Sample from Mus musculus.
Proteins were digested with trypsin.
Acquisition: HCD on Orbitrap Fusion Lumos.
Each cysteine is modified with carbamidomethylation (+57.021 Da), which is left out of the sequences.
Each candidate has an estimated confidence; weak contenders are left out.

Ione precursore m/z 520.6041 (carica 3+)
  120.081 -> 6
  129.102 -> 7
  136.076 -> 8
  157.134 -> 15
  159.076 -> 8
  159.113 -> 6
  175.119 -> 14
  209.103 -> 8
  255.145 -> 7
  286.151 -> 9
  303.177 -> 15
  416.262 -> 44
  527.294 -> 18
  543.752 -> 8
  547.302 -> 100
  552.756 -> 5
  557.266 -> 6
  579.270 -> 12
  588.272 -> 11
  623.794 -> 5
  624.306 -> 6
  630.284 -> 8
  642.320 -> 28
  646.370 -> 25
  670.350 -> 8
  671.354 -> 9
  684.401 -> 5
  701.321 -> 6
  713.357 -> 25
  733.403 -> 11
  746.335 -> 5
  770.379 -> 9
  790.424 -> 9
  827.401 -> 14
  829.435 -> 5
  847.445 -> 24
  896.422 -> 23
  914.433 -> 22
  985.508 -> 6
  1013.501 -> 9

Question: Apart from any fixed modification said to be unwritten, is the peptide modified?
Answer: Yep: deamidation on N5.

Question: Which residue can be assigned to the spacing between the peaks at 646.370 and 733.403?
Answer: A residue mass of 87.032, that of serine (S), matches the observed gap of 87.033.

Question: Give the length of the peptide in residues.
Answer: Residue count: 14.

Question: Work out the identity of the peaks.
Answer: 175.119 (y(1) +R); 303.177 (y(2) +Q); 416.262 (y(3) +I); 547.302 (y(4) +M); 646.370 (y(5) +V); 733.403 (y(6) +S); 790.424 (y(7) +G); 847.445 (y(8) +G); 286.151 (b(2) +ER); 527.294 (b(4) +IQ); 642.320 (b(5) +N(+0.98)); 713.357 (b(6) +A); 770.379 (b(7) +G); 827.401 (b(8) +G); 914.433 (b(9) +S); 1013.501 (b(10) +V); 829.435 (y(8)-H2O); 255.145 (b(4)-H2O++); 624.306 (b(5)-H2O); 896.422 (b(9)-H2O); 985.508 (a(10))

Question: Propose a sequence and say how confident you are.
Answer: ERIQN(+0.98)AGGSVMIQR (0.98)

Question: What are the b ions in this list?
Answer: b2, b4, b5, b6, b7, b8, b9 and b10.

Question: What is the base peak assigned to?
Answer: At m/z 547.302: y(4), corresponding to the last 4 residues (MIQR), charge 1+.